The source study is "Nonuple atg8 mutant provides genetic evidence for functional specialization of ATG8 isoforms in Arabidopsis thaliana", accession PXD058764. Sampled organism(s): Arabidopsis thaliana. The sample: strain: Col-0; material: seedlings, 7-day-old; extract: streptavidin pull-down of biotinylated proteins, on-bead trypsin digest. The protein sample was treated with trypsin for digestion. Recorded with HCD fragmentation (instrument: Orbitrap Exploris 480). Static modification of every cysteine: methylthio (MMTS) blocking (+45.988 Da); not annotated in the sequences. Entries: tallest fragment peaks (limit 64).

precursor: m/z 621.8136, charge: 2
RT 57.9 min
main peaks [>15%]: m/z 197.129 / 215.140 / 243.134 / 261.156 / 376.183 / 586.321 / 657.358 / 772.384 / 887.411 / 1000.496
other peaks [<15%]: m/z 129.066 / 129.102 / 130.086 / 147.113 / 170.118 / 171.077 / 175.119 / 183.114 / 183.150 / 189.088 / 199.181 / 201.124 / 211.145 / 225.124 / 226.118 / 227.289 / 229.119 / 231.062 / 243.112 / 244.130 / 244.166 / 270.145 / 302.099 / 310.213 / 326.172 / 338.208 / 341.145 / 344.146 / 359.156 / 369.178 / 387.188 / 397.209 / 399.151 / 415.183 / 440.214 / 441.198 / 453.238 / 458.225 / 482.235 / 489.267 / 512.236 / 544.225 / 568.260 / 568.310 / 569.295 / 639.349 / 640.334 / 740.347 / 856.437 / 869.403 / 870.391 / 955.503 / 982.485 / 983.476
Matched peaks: 147.11 y1 +K, 261.16 y2 +N, 376.18 y3 +D, 489.27 y4 +I, 586.32 y5 +P, 657.36 y6 +A, 772.38 y7 +D, 887.41 y8 +D, 1000.50 y9 +I, 243.13 b2 +EI, 129.10 y1-H2O, 130.09 y1-NH3, 244.13 y2-NH3, 359.16 y3-NH3, 568.31 y5-H2O, 569.30 y5-NH3, 639.35 y6-H2O, 640.33 y6-NH3, 869.40 y8-H2O, 870.39 y8-NH3, 983.48 y9-NH3, 225.12 b2-H2O, 338.21 b3-H2O, 453.24 b4-H2O, 568.26 b5-H2O, 215.14 a2, 183.15 internal PI-CO, 201.12 internal ID-CO, 211.15 internal PI, 229.12 internal ID, 231.06 internal DD, 302.10 internal DDA, 326.17 internal PID, 344.15 internal IDD, 397.21 internal DAPI, 399.15 internal DDAP, 415.18 internal IDDA, 440.21 internal PIDN
Proposed sequence: EIIDDAPIDNK
How sure: high
Mods: none
Formula: C53H87N13O21
Error: -1.0 ppm
Intensity explained: 85%
Bond coverage: 9 of 10
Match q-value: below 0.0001
Precursor neutral mass: 1241.613 Da
Residues the ladder does not order: E1-I2